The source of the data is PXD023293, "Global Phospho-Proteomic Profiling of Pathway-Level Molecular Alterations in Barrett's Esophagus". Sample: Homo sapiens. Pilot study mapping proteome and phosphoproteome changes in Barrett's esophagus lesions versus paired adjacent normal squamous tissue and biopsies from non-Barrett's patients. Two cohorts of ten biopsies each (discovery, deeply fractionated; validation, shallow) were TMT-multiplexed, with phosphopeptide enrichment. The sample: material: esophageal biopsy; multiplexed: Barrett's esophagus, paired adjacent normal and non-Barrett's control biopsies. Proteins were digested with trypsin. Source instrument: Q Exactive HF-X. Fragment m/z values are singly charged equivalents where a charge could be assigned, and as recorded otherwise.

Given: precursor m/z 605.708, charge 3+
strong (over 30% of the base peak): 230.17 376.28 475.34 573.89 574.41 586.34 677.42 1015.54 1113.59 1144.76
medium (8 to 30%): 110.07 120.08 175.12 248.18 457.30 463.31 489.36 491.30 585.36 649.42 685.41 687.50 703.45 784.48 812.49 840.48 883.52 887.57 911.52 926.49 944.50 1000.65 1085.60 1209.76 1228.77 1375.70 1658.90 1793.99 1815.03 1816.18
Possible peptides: {"(tmt)-AGVQSGTNALLVVK(tmt)": "very high, 99%"}
Theoretical neutral mass: 1814.1031 Da
Explained intensity: 40%
Bonds covered: 8 of 13
Protein: RNA polymerase II-associated factor 1 homolog (PAF1, Q8N7H5)
Precursor neutral mass: 1814.102 Da
Matched peaks: 230.17 is whole tag, 376.28 is y(1), 457.30 is b(3), 475.34 is y(2), 574.41 is y(3), 585.36 is b(4), 687.50 is y(4), 926.49 is b(8)-H2O, 944.50 is b(8), 1015.54 is b(9)